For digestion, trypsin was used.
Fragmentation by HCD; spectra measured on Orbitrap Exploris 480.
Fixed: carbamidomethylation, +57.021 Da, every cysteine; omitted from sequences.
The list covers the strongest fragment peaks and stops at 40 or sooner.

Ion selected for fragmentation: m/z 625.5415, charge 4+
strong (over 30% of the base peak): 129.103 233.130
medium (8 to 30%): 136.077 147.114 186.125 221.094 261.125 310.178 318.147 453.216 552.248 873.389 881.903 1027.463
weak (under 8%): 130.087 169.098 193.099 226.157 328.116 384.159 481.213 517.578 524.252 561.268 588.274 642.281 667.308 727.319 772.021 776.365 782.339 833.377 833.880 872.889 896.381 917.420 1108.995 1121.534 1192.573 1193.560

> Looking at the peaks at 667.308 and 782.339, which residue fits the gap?
A residue mass of 115.027, that of aspartate (D), matches the observed gap of 115.031.

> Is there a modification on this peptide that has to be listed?
The answer is no.

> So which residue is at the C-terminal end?
K (lysine).

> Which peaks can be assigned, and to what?
y1 +K at 147.114, y2 +Y at 310.178, y5 +NQD at 667.308, y6 +D at 782.339, y7 +N at 896.381, y9 +PK at 1121.534, y9(2+) at 561.268, y13(3+) at 517.578, y14(2+) +D at 833.377, y15(2+) +P at 881.903, y15(3+) at 588.274, y16(2+) +A at 917.420, y18(2+) +GY at 1027.463, y19(2+) +Y at 1108.995, y20(3+) +P at 772.021, b2 +GK at 186.125, b11 at 1192.573, y1-H2O at 129.103, y1-NH3 at 130.087, y15-NH3(2+) at 873.389, b2-NH3 at 169.098, internal-YG-CO at 193.099, internal-YG at 221.094, internal-KP at 226.157, internal-PY-CO at 233.130, internal-PY at 261.125, internal-PYG at 318.147, internal-PDD at 328.116, internal-YGY at 384.159, internal-PYGY at 481.213, internal-PYGYA at 552.248, internal-PDDKDA at 642.281, imm Y at 136.077, y14(2+) isotope at 833.880

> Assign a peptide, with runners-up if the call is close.
GKPYGYAPDDKDAPKNDNQDYK
Conf.: confident